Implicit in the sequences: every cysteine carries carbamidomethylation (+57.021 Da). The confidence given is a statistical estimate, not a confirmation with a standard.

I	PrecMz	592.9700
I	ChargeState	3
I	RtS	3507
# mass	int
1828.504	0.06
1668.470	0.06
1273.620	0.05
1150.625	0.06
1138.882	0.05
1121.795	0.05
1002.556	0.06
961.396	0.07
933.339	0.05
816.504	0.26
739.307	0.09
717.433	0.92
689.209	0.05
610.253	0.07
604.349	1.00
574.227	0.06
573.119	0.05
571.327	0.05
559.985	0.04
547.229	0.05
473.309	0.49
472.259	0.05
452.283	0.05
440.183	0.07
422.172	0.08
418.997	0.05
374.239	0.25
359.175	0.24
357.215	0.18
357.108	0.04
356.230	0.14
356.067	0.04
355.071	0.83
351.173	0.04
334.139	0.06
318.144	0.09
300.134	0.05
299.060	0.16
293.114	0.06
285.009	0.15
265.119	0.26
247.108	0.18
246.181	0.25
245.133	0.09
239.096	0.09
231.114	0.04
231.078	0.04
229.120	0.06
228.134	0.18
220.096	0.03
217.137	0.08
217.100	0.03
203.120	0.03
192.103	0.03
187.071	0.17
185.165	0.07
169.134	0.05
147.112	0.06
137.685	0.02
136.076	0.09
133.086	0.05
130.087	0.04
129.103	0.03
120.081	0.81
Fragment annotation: 120.081 = imm F | 129.103 = y1-H2O | 130.087 = y1-NH3 | 136.076 = imm Y | 147.112 = y1 | 187.071 = internal GE | 203.120 = internal MV-CO | 217.137 = internal LM-CO | 228.134 = internal VQ | 229.120 = internal EV | 231.114 = internal MV | 245.133 = internal LM | 246.181 = y2 | 265.119 = a2 | 293.114 = b2 | 334.139 = internal FGE | 356.230 = y3-H2O | 357.215 = y3-NH3 | 359.175 = internal MVQ | 374.239 = y3 | 422.172 = b3-H2O | 440.183 = b3 | 472.259 = internal LMVQ | 473.309 = y4 | 604.349 = y5 | 610.253 = b5-H2O | 717.433 = y6 | 816.504 = y7 | 961.396 = b8 | 1002.556 = y9
Matches:
* EYFSTFGEVLMVQVK (high, 99%)
Mods: none
From protein: TAR DNA-binding protein 43 (TARDBP, Q13148)
Taxon: Homo sapiens
Neutral mass: 1775.888 Da

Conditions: The sample analysed here came from Homo sapiens. Proteins were cut into peptides with trypsin. Precursors were fragmented using HCD.